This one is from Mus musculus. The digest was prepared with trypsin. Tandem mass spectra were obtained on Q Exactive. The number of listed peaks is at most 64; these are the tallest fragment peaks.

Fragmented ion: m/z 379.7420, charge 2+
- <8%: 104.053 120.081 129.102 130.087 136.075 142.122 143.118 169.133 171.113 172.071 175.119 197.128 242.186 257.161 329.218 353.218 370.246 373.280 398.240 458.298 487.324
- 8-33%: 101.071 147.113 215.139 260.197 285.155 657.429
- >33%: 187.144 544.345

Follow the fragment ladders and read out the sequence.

The uncharged mass of the precursor at m/z 379.7420 (2+) is 757.469 Da.

Stepping through the y ions from the C-terminus, beginning from water plus a proton (19.018):
y1 147.113: +128.095 = K
y2 260.197: +113.084 = L/I
y3 373.280: +113.083 = L/I
y4 487.324: +114.044 = N
y5 544.345: +57.021 = G
y6 657.429: +113.084 = L/I
Subtracting the last y ion from MH+: 101.05 = T

The match is the peptide TLGNILK. Its calculated mass is 757.470 Da. The mass differences alone cannot distinguish L from I.

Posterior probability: 0.99
Fragment annotation: 187.144 [a2] | 544.345 [y5] | 285.155 [LGN internal] | 260.197 [y2] | 215.139 [b2] | 657.429 [y6] | 147.113 [y1] | 172.071 [GN internal] | 143.118 [LG-CO internal] | 398.240 [LGNI internal] | 129.102 [y1-H2O] | 130.087 [y1-NH3] | 329.218 [y6++] | 171.113 [LG internal] | 197.128 [b2-H2O] | 242.186 [y2-H2O] | 373.280 [y3] | 487.324 [y4]